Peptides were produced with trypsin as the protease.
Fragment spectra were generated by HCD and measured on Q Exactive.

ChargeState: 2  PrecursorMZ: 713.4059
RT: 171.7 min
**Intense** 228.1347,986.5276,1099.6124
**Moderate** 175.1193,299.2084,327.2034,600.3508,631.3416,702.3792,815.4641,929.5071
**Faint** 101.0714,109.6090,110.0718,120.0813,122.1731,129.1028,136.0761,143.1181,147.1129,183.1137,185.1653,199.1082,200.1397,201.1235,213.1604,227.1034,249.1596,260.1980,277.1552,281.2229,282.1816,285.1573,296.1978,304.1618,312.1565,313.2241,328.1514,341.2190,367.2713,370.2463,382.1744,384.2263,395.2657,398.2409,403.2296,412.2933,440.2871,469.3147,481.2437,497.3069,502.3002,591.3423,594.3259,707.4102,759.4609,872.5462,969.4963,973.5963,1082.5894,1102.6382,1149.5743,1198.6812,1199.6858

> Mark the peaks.
175.1193 = y1 +R, 304.1618 = y2 +E, 403.2296 = y3 +V, 502.3002 = y4 +V, 631.3416 = y5 +E, 702.3792 = y6 +A, 815.4641 = y7 +L, 929.5071 = y8 +N, 986.5276 = y9 +G, 1099.6124 = y10 +L, 1198.6812 = y11 +V, 228.1347 = b3 +GGL, 327.2034 = b4 +V, 440.2871 = b5 +L, 497.3069 = b6 +G, 969.4963 = y9-NH3, 1082.5894 = y10-NH3, 594.3259 = b7-NH3, 707.4102 = b8-NH3, 200.1397 = a3, 299.2084 = a4, 412.2933 = a5, 469.3147 = a6, 185.1653 = internal LV-CO, 213.1604 = internal LV, 285.1573 = internal LGN, 384.2263 = internal VLGN, 398.2409 = internal LGNL

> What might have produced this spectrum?
1. GGLVLGNLAEVVER (confidence 99%)
Looks chimeric with: LDPETLESLGLIK, charge 2, m/z 714.41; its peaks: 147.1129 = y1, 260.1980 = y2, 759.4609 = y7, 872.5462 = y8, 973.5963 = y9, 1102.6382 = y10, 1199.6858 = y11